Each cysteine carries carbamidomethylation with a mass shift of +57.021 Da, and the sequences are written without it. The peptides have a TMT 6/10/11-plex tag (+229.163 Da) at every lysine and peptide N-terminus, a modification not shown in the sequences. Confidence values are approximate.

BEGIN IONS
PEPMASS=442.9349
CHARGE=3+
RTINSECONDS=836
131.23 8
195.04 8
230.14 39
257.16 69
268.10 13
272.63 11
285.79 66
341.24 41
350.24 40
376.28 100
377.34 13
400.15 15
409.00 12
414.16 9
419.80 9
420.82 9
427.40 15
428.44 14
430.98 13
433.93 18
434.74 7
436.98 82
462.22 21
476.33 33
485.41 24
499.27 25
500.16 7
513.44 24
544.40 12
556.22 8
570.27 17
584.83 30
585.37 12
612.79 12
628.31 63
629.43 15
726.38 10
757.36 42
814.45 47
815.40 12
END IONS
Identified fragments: 376.28 = y_1 | 257.16 = y_2^2 | 570.27 = y_3 | 285.79 = y_3^2 | 350.24 = y_4^2 | 400.15 = b_2 | 499.27 = b_3 | 628.31 = b_4 | 757.36 = b_5 | 814.45 = b_6 | 476.33 = b_7^2 | 436.98 = p-18^3 | 377.34 = y_1 M+1 | 500.16 = b_3 M+1 | 629.43 = b_4 M+1 | 815.40 = b_6 M+1
Ranked matches:
  GIVEEGHK (99%)
Elemental formula: C53[13C]8H101N13[15N]2O17; Calculated mass: 1325.7709 Da; Precursor error: +9.0 ppm; Share of listed intensity explained: 63%; Backbone bonds with an ion: 6 of 7; Source protein: Aerobic respiration control sensor protein ArcB (arcB, P58363); Position in protein: 711-718; Order taken from the database: G1-I2

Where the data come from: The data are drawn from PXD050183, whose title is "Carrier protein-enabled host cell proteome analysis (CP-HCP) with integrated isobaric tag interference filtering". Derived from Escherichia coli. DH5-alpha E. coli grown in LB, lysed, trypsin-digested, TMT-labelled and multiplexed with varying carrier proteome and BSA; analysed on Orbitrap Fusion by data-dependent MS2 or SPS-MS3 with real-time search. Sample details: strain: DH5-alpha; material: cell lysate digest; medium: LB broth. Peptides were produced with trypsin as the protease. Fragmentation was carried out by CID, with Orbitrap Fusion as the instrument. Fragment masses are of low resolution, good to about 0.5 m/z.